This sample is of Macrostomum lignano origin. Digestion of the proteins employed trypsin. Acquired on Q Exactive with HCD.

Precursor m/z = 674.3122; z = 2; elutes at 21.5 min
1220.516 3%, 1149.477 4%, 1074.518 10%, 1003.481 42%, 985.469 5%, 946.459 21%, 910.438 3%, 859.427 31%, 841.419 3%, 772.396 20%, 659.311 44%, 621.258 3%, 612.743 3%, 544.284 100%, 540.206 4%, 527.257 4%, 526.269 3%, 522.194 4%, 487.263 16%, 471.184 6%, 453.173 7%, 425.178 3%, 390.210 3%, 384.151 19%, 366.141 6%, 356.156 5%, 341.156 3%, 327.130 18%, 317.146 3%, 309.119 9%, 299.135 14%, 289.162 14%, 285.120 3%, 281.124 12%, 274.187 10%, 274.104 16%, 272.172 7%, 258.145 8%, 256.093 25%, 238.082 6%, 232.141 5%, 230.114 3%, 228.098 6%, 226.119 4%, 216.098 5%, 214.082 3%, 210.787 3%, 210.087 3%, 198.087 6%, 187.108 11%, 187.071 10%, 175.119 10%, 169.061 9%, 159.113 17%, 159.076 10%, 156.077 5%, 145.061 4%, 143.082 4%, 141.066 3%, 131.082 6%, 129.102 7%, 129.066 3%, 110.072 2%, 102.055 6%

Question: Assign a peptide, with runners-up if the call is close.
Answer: EGSAGSSLDGPTGGR
Estimated probability: 0.99

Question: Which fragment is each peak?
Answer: y1 +R 175.119, y2 +G 232.141, y3 +G 289.162, y4 +T 390.210, y5 +P 487.263, y6 +G 544.284, y7 +D 659.311, y8 +L 772.396, y9 +S 859.427, y10 +S 946.459, y11 +G 1003.481, y12 +A 1074.518, b2 +EG 187.071, b3 +S 274.104, y6-H2O 526.269, y6-NH3 527.257, y9-H2O 841.419, y11-H2O 985.469, b2-H2O 169.061, b3-H2O 256.093, b4-H2O 327.130, b5-H2O 384.151, b6-H2O 471.184, a1 102.055, a2 159.076, internal AG 129.066, internal GS 145.061, internal GSA-H2O 198.087, internal GSA 216.098

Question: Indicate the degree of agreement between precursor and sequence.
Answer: The expected m/z is 674.3104, making the error +2.7 ppm.

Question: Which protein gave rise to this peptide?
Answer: Uncharacterized protein (BOX15_Mlig009694g1, A0A267H0E9), residues 349 to 363; number of other genes with the same peptide: 2.

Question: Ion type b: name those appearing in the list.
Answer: b2 and b3.